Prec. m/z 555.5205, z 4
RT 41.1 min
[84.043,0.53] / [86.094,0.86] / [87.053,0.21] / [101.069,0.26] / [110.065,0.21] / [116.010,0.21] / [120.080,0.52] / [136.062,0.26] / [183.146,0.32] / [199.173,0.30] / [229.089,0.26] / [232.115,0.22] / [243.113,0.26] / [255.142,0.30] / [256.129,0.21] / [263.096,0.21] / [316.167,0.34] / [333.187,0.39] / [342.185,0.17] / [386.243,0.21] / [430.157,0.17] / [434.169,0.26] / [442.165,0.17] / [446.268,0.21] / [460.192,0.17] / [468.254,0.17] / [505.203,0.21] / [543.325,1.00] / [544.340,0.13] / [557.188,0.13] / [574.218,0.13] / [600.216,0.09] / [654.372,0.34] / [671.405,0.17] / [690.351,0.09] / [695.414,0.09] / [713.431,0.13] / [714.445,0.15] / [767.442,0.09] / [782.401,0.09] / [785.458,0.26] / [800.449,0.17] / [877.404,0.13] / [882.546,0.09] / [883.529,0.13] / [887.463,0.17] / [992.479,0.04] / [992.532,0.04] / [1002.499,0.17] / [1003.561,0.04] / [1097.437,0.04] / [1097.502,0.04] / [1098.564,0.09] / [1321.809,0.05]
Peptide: FDGNAC[Carbamidomethyl]VLLNNNSEQPIGTR [50%]; alternatively FDGNAC[Carbamidomethyl]VILNNNSEQPIGTR [50%]
Fragment ions (first sequence): imm E-H2O = 84.043; imm L/I = 86.094; imm N = 87.053; imm Q = 101.069; imm F = 120.080; NN internal = 229.089; GNA internal = 243.113; b2 = 263.096; y3-NH3 = 316.167; y3 = 333.187; b4 = 434.169; y4 = 446.268; EQPI internal = 468.254; b5 = 505.203; y5 = 543.325; y6-NH3 = 654.372; y6 = 671.405; y7-H2O = 782.401; y7 = 800.449; b8 = 877.404; y8 = 887.463; y10-H2O = 1097.502

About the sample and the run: For digestion, trypsin was used.